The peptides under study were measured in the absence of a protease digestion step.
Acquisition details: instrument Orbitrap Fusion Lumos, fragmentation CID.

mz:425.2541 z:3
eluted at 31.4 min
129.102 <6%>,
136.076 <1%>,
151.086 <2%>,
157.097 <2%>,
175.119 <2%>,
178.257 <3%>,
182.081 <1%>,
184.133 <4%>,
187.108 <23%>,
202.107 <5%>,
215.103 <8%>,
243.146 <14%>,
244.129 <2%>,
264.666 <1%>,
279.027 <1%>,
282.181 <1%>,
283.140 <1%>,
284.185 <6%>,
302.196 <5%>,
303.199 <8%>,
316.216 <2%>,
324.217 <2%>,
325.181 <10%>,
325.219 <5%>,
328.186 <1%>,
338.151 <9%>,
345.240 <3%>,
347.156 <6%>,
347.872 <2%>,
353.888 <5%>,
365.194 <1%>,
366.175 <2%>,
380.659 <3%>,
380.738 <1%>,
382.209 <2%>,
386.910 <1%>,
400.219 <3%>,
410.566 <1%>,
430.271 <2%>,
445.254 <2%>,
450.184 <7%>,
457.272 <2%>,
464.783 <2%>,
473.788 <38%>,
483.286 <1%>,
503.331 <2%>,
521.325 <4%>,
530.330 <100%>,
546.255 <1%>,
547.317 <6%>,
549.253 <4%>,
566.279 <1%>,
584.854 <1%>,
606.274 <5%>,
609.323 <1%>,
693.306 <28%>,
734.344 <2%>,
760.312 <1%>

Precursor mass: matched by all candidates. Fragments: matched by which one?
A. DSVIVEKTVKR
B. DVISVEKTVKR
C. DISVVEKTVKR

B fits best. The counts of b and y ions that match are 5 for A, 9 for B and 5 for C.

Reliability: very high, 99%
Marked peaks:
| m/z | ion |
|---|---|
| 175.119 | y1 |
| 187.108 | a2 |
| 215.103 | b2 |
| 316.216 | y5^2+ |
| 328.186 | b3 |
| 353.888 | y9^3+ |
| 380.738 | y6^2+ |
| 386.910 | y10^3+ |
| 430.271 | y7^2+ |
| 464.783 | y8-18^2+ |
| 473.788 | y8^2+ |
| 503.331 | y4 |
| 521.325 | y9-18^2+ |
| 530.330 | y9^2+ |